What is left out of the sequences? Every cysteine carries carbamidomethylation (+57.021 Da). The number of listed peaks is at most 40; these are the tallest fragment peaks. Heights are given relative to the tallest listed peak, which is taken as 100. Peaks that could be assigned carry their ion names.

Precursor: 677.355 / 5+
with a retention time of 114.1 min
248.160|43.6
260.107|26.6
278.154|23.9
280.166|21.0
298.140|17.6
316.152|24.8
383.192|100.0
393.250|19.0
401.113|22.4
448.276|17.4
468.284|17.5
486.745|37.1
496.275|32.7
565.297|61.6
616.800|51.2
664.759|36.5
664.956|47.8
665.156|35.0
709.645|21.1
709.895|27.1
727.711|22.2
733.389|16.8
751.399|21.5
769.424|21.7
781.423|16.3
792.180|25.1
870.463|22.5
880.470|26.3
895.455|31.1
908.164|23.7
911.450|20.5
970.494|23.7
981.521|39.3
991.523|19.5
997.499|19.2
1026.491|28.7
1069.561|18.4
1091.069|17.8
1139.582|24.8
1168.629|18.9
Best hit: none found
Precursor neutral mass: 3381.739 Da

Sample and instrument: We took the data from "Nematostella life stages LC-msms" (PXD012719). The material is from Nematostella vectensis. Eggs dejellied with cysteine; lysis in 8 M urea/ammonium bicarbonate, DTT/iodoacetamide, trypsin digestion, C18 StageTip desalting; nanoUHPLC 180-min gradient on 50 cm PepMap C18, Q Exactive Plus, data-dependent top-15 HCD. Proteins were digested with trypsin. The experiment used HCD for fragmentation.